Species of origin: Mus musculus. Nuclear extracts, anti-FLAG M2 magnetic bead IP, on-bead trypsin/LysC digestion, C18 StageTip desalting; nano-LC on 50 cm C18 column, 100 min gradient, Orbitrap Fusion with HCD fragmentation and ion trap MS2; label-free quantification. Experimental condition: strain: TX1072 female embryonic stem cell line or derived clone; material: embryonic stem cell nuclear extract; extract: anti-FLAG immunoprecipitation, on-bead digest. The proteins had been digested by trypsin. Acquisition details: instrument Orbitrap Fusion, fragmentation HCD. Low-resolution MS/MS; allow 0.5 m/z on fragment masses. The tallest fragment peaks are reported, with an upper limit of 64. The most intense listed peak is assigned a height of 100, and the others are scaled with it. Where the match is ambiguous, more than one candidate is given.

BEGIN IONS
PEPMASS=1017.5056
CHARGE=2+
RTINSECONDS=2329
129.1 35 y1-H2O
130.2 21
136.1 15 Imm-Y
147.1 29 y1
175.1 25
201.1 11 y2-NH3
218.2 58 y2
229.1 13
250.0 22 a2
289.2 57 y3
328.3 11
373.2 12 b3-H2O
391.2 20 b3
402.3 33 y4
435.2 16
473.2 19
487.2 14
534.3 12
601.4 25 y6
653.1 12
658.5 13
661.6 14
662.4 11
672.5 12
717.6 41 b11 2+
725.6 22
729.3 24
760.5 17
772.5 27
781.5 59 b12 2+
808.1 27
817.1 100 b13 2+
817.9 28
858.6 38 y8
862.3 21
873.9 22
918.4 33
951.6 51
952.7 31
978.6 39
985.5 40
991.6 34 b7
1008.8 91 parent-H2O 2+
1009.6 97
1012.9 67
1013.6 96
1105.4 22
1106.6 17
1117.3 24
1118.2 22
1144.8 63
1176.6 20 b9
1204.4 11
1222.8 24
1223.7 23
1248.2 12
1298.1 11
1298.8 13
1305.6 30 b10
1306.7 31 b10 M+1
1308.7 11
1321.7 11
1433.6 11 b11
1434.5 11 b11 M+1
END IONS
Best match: NYLWREENAEQQALAAK (99%)
Formula: C89H136N26O29; Precursor error: -0.0 ppm; Cleavages seen: 10 of 16; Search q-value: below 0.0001; Taxon: Mus musculus; Precursor neutral mass: 2032.997 Da; Stretches of unproven order: N1-L3, W4-E7, N8-A9